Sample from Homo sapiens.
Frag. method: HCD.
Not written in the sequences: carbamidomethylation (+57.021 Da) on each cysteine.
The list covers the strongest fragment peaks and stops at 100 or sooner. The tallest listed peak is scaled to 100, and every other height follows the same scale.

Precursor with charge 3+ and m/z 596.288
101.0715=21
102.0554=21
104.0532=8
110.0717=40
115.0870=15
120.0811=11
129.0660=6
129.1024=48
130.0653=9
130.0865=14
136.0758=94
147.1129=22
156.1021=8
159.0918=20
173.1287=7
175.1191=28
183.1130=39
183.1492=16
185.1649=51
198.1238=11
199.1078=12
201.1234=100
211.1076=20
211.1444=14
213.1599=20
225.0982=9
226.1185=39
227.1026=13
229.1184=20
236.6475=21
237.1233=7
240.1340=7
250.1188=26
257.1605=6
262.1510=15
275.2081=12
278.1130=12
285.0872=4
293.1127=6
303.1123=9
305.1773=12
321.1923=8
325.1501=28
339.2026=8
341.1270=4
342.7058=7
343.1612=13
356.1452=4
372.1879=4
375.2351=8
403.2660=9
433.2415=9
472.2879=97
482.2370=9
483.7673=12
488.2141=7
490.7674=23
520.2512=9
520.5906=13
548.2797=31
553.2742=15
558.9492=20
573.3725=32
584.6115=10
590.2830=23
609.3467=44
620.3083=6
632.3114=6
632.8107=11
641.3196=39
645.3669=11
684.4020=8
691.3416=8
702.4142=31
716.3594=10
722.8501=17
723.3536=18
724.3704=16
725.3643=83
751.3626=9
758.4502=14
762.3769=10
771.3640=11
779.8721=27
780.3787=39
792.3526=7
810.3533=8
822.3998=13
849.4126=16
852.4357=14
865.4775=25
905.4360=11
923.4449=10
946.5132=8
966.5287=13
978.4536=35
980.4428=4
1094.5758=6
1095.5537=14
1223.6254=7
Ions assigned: a(2) = 201.1234 | y(4) = 472.2879 | immonium Y = 136.0758 | y(5) = 609.3467 | immonium H = 110.0717 | y(10)^2 = 641.3196 | y(12)^2 M+1 = 780.3787 | y(9)^2 = 548.2797 | y(1) = 175.1191 | b(3)-H2O = 325.1501 | y(12)^2 = 779.8721 | internal NY-CO = 250.1188 | y(8)^2 = 490.7674 | p-H2O^3 = 590.2830 | immonium Q = 101.0715 | y(4)^2 = 236.6475 | a(1) = 102.0554 | b(2) = 229.1184 | immonium W = 159.0918 | b(2)-H2O = 211.1076 | y(11)^2 M+1 = 723.3536 | y(11)^2 = 722.8501 | internal PI-CO = 183.1492 | y(6) = 724.3704 | y(13)^3 = 553.2742 | y(2) = 262.1510 | y(9) = 1095.5537 | y(7) = 852.4357 | internal PI = 211.1444 | y(12)^3 M+1 = 520.5906 | b(3) = 343.1612 | y(5)^2 = 305.1773 | internal NY = 278.1130 | y(10)-NH3^2 = 632.8107 | y(12)-NH3^2 = 771.3640 | y(12)^3 = 520.2512 | y(11)^3 = 482.2370 | y(3) = 375.2351 | b(4)-H2O = 488.2141 | y(10)-H2O^2 = 632.3114 | internal KQ = 257.1605 | internal DKQ = 372.1879
Peptide: EVNYWDKQDHPISR 99%
Theoretical neutral mass: 1785.8434 Da